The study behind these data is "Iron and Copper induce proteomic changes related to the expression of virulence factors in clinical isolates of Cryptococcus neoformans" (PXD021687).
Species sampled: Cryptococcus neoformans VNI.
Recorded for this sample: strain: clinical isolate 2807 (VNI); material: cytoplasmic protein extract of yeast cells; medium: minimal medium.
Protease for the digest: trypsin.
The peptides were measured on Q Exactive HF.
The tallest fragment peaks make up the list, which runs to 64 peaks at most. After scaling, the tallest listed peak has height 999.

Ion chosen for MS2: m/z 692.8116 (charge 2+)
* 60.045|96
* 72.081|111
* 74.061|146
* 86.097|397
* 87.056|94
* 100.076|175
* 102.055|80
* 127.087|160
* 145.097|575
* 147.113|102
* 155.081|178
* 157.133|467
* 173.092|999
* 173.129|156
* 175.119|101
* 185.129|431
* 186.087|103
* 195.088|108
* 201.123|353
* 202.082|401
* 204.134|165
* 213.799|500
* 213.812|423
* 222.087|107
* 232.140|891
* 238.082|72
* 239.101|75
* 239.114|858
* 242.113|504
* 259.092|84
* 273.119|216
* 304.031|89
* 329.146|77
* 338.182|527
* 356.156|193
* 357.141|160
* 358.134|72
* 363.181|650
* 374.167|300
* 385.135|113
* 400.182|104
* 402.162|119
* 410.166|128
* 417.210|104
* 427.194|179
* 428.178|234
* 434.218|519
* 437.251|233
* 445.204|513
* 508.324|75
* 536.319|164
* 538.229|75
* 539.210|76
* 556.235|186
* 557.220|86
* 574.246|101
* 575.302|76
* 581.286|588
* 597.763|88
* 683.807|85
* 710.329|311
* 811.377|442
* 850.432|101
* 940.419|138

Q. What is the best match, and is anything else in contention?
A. ATSNAETEFAMGR
Chance of being right: 99%

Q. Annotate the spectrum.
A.
ion	m/z
immonium S	60.045
immonium T	74.061
immonium N	87.056
immonium E	102.055
a2	145.097
b2-H2O	155.081
b2	173.092
y1	175.119
int. NA	186.087
int. SN	202.082
y2	232.140
b3-H2O	242.113
int. SNA	273.119
b4-H2O	356.156
b4-NH3	357.141
y3	363.181
b4	374.167
int. SNAE	402.162
a5	417.210
b5-H2O	427.194
b5-NH3	428.178
y4	434.218
b5	445.204
b6-H2O	556.235
b6-NH3	557.220
b6	574.246
y5	581.286
y11-H2O 2+	597.763
precursor-H2O 2+	683.807
y6	710.329
y7	811.377
y8	940.419

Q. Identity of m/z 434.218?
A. The peak at m/z 434.218 belongs to y4, i.e. the last 4 residues (AMGR), charge 1+.

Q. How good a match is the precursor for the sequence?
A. The deviation from the calculated m/z of 692.8117 is -0.2 ppm.

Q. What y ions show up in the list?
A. y1, y2, y3, y4, y5, y6, y7 and y8.

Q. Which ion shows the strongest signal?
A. mz=173.092; ion=b2; description=the first 2 residues (AT), charge 1+